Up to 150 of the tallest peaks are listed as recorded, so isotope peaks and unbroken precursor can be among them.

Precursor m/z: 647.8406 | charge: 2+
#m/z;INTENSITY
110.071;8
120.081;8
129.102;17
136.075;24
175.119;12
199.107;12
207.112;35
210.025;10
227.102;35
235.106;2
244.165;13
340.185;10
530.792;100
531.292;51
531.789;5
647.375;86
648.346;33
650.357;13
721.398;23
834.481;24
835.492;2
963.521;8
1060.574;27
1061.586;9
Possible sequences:
1) AYPELAAEFKR (0.99)
Modified residues: none; Elemental formula: C60H91N15O17; Precursor mass error: -3.9 ppm; Intensity explained: 71%; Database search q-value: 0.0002; Protein: Transketolase (tktA, Q88D62); Position in protein: 316-326; Protein's organism: Pseudomonas putida; Observed mass: 1293.667 Da
Matched peaks: F immonium (120.081); Y immonium (136.075); y1 (175.119); internal PE-CO (199.107); a2 (207.112); internal PE (227.102); b2 (235.106); internal PEL (340.185); y9(2+) (530.792); y9(2+) M+1 (531.292); y9(2+) M+2 (531.789); y5 (650.357); y6 (721.398); y7 (834.481); y7 M+1 (835.492); y8 (963.521); y9 (1060.574); y9 M+1 (1061.586)

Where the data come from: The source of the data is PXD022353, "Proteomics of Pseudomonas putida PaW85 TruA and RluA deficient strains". The sample is from Pseudomonas putida KT2440. Digestion enzyme: trypsin. Recorded on LTQ Orbitrap XL.